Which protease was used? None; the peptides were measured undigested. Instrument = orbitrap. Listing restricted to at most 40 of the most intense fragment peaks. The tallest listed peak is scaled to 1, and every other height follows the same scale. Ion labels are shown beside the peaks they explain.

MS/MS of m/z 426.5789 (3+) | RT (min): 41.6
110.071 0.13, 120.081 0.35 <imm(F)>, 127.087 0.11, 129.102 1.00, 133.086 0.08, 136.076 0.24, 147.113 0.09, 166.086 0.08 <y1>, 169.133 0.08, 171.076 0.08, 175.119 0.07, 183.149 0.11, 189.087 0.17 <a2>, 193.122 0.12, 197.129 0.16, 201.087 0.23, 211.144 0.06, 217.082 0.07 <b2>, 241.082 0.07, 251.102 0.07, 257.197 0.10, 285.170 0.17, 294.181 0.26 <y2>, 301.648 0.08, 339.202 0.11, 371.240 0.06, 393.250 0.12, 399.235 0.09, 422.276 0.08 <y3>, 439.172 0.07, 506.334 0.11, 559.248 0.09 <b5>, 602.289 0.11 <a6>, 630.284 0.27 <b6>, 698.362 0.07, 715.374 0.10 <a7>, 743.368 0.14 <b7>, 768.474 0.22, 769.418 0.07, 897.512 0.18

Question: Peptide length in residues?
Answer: 11 residues in total.

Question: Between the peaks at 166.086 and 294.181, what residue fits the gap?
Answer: A difference of 128.095 is observed; it matches lysine (K), residue mass 128.095.

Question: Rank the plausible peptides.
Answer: {"SEDRAALLKKF": "high"}

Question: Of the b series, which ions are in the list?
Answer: b2, b5, b6 and b7.

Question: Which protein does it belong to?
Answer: SWI/SNF-related matrix-associated actin-dependent regulator of chromatin subfamily A member 2 (SMARCA2, P51531), residues 1102 to 1112.

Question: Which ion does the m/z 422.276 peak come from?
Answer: The peak at m/z 422.276 is assigned to y3, which represents the last 3 residues (KKF), charge 1+.